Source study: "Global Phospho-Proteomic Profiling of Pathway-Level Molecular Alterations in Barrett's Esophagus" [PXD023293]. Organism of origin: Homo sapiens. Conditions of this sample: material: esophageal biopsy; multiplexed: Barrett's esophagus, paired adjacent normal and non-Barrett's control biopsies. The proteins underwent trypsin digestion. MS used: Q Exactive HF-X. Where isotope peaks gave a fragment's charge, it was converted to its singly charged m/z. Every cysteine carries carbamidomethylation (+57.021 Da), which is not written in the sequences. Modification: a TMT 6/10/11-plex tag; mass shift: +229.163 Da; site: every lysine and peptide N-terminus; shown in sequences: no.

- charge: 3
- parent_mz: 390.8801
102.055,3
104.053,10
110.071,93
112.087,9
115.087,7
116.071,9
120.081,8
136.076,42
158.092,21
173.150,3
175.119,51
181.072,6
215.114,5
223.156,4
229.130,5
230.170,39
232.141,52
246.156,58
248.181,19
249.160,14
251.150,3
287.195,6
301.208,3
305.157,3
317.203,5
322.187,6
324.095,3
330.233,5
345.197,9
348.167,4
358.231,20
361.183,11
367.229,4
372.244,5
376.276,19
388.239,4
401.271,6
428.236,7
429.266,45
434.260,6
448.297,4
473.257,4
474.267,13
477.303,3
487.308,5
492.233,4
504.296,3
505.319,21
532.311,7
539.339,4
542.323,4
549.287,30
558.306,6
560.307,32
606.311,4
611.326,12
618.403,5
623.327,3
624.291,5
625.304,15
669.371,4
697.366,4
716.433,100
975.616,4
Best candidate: QAMHLDAR
Assignment confidence: high
Runners-up: none close
Theoretical neutral mass: 1169.6178 Da
Mass error: +0.6 ppm
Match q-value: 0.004
Protein's organism: Homo sapiens
Identified fragments: 175.119 y1, 246.156 y2, 361.183 y3, 474.267 y4, 611.326 y5, 358.231 b1, 429.266 b2, 560.307 b3, 697.366 b4, 158.092 y1-NH3, 229.130 y2-NH3, 330.233 a1, 401.271 a2, 532.311 a3, 669.371 a4, 223.156 internal HL-CO, 251.150 internal HL, 104.053 M immonium, 110.071 H immonium, 112.087 R-NH3 immonium, 230.170 whole tag